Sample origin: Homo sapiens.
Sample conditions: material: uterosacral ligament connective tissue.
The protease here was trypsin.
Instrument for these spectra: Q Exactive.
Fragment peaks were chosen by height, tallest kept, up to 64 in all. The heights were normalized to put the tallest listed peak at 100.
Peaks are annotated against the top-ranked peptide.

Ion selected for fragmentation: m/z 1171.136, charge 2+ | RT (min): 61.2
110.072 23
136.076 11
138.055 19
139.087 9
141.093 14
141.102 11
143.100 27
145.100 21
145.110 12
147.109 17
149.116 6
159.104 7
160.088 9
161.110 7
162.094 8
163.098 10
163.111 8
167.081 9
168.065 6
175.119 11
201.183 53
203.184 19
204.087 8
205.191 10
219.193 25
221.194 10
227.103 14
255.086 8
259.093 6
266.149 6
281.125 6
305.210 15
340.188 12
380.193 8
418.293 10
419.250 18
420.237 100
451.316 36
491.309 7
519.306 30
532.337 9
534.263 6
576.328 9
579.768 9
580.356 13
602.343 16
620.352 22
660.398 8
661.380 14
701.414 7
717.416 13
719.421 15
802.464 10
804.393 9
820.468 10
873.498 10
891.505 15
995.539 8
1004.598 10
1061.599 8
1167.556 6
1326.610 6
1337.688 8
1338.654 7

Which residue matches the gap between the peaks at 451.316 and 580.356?
The distance between the peaks is 129.040, which fits the residue mass of glutamate (E), 129.043.

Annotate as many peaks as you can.
  451.316 y1
  580.356 y2
  717.416 y3
  1337.688 y9
  420.237 b1
  519.306 b2
  620.352 b3
  719.421 b4
  820.468 b5
  891.505 b6
  1004.598 b7
  1061.599 b8
  602.343 b3-H2O
  701.414 b4-H2O
  802.464 b5-H2O
  873.498 b6-H2O
  491.309 a2
  110.072 H immonium
  305.210 intact tag

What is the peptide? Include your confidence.
[iTRAQ8plex]-DVTVTAIGIGDMFHEK[iTRAQ8plex], 99%

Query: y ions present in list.
y1, y2, y3 and y9.